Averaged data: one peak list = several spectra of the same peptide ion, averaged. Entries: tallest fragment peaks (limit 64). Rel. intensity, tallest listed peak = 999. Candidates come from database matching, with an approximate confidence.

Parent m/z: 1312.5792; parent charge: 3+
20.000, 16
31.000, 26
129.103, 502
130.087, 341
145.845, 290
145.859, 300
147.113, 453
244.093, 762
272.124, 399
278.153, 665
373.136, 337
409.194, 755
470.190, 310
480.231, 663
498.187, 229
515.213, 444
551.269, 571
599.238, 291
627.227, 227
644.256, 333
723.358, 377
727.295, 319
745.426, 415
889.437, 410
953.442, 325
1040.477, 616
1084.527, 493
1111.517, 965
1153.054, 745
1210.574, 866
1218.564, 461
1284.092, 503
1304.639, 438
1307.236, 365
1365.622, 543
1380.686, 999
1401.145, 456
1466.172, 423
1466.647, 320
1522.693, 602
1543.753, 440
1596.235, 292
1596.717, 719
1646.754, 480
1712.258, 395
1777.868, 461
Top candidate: GDVNEETFNEAYMMHTTTSPHYGIVASTETAAAMMK (prob. 99%)
Chemical formula: C167H255N43O59S4
Explained intensity: 83%
Bond coverage: 24 of 35
Protein's organism: Escherichia coli
Identified fragments:
129.103 → y1-H2O
130.087 → y1-NH3
147.113 → y1
244.093 → internal NE
272.124 → b3
278.153 → y2
373.136 → internal NEE
409.194 → y3
480.231 → y4
498.187 → b5-NH3
515.213 → b5
551.269 → y5
627.227 → b6-NH3
644.256 → b6
723.358 → y7
727.295 → b7-H2O
889.437 → y17++
953.442 → y9
1040.477 → y10
1084.527 → y21++
1111.517 → y11
1153.054 → y22++
1210.574 → y12
1218.564 → y23++
1284.092 → y24++
1365.622 → y25++
1380.686 → y14
1401.145 → y26++
1522.693 → y28++
1543.753 → y15
1596.235 → y29++
1596.717 → y29++ 13C
1646.754 → y30++
1777.868 → y17

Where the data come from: The sample derives from Escherichia coli. The fragments were produced by HCD.